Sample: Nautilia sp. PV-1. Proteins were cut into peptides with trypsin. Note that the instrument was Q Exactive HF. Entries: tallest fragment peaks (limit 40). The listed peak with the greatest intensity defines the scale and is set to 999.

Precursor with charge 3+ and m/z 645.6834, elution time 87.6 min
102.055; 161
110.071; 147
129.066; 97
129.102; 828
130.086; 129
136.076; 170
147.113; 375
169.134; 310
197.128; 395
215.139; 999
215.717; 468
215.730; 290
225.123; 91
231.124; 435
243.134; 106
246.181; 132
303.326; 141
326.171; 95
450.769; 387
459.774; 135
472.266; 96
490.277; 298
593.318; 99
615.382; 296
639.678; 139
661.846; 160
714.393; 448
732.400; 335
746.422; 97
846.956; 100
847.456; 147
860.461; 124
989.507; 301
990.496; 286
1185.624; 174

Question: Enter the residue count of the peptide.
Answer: 17 amino acid residues.

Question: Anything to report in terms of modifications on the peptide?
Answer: None.

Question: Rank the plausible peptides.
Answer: EIELKHPVENMGAQLVK [99%]

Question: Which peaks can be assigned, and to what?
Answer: 102.055 a1 | 110.071 immonium H | 129.066 int(GA) | 129.102 y1-H2O | 130.086 y1-NH3 | 147.113 y1 | 169.134 int(PV-CO) | 197.128 int(PV) | 215.139 a2 | 225.123 b2-H2O | 243.134 b2 | 246.181 y2 | 326.171 int(PVE) | 593.318 y11++ | 615.382 y6 | 639.678 prec-H2O+++ | 661.846 y12++ | 732.400 b6-H2O | 746.422 y7 | 846.956 y15++ | 847.456 b7 | 860.461 y8 | 989.507 y9 | 1185.624 y11